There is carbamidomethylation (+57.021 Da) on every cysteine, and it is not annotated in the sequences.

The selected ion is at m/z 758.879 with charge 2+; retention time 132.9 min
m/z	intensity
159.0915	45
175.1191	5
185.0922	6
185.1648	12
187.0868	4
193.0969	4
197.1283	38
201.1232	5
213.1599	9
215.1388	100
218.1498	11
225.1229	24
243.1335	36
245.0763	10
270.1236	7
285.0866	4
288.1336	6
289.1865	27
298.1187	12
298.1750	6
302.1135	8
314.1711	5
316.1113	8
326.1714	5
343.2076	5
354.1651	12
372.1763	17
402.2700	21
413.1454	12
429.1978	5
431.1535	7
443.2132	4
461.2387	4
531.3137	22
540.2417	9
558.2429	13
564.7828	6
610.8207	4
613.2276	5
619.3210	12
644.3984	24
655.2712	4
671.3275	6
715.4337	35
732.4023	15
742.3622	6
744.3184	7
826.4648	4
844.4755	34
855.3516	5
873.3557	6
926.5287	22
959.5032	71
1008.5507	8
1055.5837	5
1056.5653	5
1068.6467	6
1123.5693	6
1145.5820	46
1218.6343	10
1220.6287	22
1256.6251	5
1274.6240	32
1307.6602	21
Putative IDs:
1. EIEWDEALEIAAK, probability 99%
Mods: none; Chemical formula: C68H105N15O24; Backbone bonds with an ion: 10 of 12; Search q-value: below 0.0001; Protein's organism: Aquifex aeolicus; Measured neutral mass: 1515.743 Da
Peak assignments: 159.0915 W immonium | 201.1232 y2-NH3 | 215.1388 a2 | 218.1498 y2 | 225.1229 b2-H2O | 243.1335 b2 | 245.0763 int DE | 289.1865 y3 | 302.1135 int WD | 314.1711 int EAL | 316.1113 int DEA | 354.1651 b3-H2O | 372.1763 b3 | 402.2700 y4 | 413.1454 int EWD-H2O | 429.1978 int DEAL | 431.1535 int EWD | 443.2132 int EALE | 531.3137 y5 | 540.2417 b4-H2O | 564.7828 y10-NH3²⁺ | 644.3984 y6 | 655.2712 b5-H2O | 715.4337 y7 | 826.4648 y8-H2O | 844.4755 y8 | 855.3516 b7-H2O | 873.3557 b7 | 959.5032 y9 | 1145.5820 y10 | 1256.6251 y11-H2O | 1274.6240 y11

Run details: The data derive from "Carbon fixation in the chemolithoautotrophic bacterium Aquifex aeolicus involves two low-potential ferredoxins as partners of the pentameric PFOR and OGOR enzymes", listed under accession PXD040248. Derived from Aquifex aeolicus. Sample conditions: strain: VF5; material: cells; medium: SME mineral medium with thiosulfate under H2/CO2; time: late exponential phase; extract: total protein extract (5% SDS), S-Trap digestion. Proteolysis: trypsin. The instrument in this experiment was Q Exactive; ions were fragmented by HCD.